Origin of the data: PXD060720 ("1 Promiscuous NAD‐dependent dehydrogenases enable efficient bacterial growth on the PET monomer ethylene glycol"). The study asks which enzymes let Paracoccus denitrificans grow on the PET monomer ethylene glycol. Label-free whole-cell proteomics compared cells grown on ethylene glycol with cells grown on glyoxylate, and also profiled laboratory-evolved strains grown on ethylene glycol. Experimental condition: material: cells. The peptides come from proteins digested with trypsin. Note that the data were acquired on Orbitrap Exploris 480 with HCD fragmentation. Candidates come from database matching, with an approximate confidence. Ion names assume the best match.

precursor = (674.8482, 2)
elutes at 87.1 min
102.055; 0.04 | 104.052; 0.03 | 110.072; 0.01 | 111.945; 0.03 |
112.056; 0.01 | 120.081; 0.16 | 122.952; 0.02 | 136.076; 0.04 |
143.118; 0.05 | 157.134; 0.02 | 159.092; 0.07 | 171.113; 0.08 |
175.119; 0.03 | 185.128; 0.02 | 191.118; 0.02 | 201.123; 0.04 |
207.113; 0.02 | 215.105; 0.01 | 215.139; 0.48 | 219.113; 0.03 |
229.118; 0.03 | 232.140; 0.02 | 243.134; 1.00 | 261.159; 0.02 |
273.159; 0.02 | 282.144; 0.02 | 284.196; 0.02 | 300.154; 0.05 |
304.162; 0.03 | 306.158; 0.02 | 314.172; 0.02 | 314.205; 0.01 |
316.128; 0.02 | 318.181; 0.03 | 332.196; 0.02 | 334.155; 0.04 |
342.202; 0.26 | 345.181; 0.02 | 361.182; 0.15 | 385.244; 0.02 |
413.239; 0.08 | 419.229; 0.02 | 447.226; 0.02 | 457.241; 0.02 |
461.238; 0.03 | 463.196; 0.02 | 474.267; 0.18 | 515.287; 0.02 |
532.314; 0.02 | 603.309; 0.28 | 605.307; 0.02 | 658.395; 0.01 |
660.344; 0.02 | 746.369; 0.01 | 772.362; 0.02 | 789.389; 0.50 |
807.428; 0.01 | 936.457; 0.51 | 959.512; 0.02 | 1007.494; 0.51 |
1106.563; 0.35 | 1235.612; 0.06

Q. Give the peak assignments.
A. 304.16 is y_2, 361.18 is y_3, 474.27 is y_4, 603.31 is y_5, 789.39 is y_6, 936.46 is y_7, 1007.49 is y_8, 1106.56 is y_9, 1235.61 is y_10, 243.13 is b_2, 342.20 is b_3, 413.24 is b_4, 457.24 is y_4-NH3, 772.36 is y_6-NH3, 215.14 is a_2, 314.21 is a_3, 385.24 is a_4, 143.12 is int VA-CO, 171.11 is int VA, 191.12 is int AF-CO, 201.12 is int EV-CO, 219.11 is int AF, 229.12 is int EV, 282.14 is int EVA-H2O, 300.15 is int EVA, 306.16 is int FW-CO, 316.13 is int WE, 318.18 is int VAF, 334.16 is int FW, 447.23 is int EVAF, 463.20 is int FWE, 102.06 is imm E, 120.08 is imm F, 159.09 is imm W

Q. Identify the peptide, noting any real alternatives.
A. LEVAFWELGRE (firm)

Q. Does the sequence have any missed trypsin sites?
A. The peptide has 1, after R10.

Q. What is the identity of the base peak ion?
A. You are looking at b_2 at m/z 243.134, which corresponds to the first 2 residues (LE), charge 1+.

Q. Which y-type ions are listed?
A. y2, y3, y4, y5, y6, y7, y8, y9 and y10.